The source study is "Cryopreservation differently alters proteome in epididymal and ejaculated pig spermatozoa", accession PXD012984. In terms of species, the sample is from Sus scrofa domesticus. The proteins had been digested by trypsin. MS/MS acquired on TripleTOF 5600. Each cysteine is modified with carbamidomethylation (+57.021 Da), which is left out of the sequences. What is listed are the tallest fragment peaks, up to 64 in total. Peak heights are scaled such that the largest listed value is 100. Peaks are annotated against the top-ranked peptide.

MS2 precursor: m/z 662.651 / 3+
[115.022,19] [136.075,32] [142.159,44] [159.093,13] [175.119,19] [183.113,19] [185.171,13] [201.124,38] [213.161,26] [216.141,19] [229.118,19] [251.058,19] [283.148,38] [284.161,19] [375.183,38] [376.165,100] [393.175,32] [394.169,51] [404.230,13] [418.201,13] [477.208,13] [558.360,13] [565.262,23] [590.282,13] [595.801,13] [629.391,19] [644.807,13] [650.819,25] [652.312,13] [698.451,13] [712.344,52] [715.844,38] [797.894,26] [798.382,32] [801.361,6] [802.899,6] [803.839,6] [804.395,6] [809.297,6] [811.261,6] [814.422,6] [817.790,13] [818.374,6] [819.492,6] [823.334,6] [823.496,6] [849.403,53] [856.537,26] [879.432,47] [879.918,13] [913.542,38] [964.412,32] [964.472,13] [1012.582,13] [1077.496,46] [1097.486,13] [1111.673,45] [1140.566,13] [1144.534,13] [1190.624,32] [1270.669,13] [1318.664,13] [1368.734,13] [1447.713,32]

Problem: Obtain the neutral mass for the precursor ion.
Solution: Using (m/z − 1.00728) × 3, the mass is 1984.931 Da.

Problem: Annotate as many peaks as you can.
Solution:
136.075 Imm-Y
175.119 y1
201.124 a2
229.118 b2
565.262 y4
595.801 y9++
650.819 y10-H2O++
712.344 y5
715.844 y11-NH3++
797.894 y12++
849.403 y6
879.432 y13++
964.412 y7
1077.496 y8
1318.664 y10
1447.713 y11

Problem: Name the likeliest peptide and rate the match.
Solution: EVYFEQLLDHFNFER (prob. 0.99)

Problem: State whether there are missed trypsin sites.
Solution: No.

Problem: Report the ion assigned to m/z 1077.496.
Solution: The m/z 1077.496 peak is y8, meaning the last 8 residues (LDHFNFER), charge 1+.